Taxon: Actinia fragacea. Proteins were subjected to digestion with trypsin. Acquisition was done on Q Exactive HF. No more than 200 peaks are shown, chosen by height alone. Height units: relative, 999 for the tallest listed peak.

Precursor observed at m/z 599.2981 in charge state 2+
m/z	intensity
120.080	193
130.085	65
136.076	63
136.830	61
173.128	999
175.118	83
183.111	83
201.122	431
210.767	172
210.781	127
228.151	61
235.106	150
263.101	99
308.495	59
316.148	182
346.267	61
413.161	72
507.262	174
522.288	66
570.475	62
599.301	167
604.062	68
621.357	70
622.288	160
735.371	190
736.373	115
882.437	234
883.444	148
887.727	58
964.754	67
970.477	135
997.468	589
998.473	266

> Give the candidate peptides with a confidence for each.
SIDFLDNAFR
Reliability: 99%

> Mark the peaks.
y1 at 175.118, y4 at 507.262, y5 at 622.288, y6 at 735.371, y7 at 882.437, y8 at 997.468, b2 at 201.122, b3 at 316.148, b2-H2O at 183.111, a2 at 173.128, internal DF-CO at 235.106, internal DF at 263.101, immonium F at 120.080, y6 M+1 at 736.373, y7 M+1 at 883.444, y8 M+1 at 998.473

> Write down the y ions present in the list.
y1, y4, y5, y6, y7 and y8.

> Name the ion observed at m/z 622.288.
What appears at m/z 622.288 is y5, namely the last 5 residues (DNAFR), charge 1+.